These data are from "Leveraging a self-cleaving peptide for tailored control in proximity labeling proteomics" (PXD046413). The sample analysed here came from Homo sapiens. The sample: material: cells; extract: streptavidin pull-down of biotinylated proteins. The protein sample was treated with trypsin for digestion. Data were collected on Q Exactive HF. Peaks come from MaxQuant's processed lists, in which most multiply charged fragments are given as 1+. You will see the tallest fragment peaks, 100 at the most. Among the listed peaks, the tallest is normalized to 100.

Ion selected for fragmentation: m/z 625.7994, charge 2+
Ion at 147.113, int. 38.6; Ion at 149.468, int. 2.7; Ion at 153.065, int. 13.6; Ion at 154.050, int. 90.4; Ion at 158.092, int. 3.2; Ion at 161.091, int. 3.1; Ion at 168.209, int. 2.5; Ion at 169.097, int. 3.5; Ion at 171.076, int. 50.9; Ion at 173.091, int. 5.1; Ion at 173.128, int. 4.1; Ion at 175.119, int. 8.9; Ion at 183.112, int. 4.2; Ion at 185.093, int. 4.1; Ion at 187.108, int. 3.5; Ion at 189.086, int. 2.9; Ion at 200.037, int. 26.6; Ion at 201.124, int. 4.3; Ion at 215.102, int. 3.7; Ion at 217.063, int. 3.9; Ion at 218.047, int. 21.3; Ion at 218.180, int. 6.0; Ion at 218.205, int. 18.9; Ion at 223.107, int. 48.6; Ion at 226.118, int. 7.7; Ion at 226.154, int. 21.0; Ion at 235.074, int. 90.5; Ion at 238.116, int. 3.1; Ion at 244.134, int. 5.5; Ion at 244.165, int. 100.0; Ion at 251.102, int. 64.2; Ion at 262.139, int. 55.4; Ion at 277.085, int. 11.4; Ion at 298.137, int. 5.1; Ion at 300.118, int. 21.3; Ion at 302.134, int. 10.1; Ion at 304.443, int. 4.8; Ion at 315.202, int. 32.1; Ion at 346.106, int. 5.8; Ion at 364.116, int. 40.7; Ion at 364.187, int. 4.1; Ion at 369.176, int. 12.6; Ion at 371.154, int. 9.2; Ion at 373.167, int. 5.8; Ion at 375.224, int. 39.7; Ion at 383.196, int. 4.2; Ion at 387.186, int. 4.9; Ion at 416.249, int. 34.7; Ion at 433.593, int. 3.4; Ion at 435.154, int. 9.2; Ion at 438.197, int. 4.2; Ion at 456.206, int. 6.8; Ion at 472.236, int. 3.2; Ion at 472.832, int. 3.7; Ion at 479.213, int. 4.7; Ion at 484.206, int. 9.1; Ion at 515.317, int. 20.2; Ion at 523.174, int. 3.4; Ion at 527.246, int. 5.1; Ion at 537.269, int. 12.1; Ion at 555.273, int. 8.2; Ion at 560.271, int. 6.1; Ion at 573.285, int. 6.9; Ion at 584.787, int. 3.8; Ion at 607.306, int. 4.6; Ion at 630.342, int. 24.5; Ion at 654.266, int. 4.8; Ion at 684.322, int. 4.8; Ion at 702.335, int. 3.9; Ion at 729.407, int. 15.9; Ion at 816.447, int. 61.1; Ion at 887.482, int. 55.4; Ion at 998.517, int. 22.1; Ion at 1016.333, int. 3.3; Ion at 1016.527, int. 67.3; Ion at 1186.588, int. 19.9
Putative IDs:
1. SM[Oxidation]EASVDVTAPK 99%
Modified residues: oxidation on M2; Error: -1.4 ppm; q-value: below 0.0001; Protein: Protein AHNAK2 (AHNAK2, Q8IVF2); Protein positions: 3986-3997; Species: Homo sapiens; Stretches of unproven order: S1-M2
Fragment matches:
y1 +K: 147.113
y2 +P: 244.165
y3 +A: 315.202
y4 +T: 416.249
y5 +V: 515.317
y6 +D: 630.342
y7 +V: 729.407
y8 +S: 816.447
y9 +A: 887.482
y10 +E: 1016.527
b2 +SM[Oxidation]: 235.074
b3 +E: 364.116
b4 +A: 435.154
y2-H2O: 226.154
y10-H2O: 998.517
b2-CH4SO: 171.076
b2-H2O: 217.063
b3-CH4SO: 300.118
b3-H2O: 346.106
b4-CH4SO: 371.154
int(AP): 169.097
int(TA): 173.091
int(VT-CO): 173.128
int(VT-H2O): 183.112
int(SV): 187.108
int(VT): 201.124
int(VD): 215.102
int(M[Oxidation]E): 277.085
int(SVD): 302.134
int(EASV): 387.186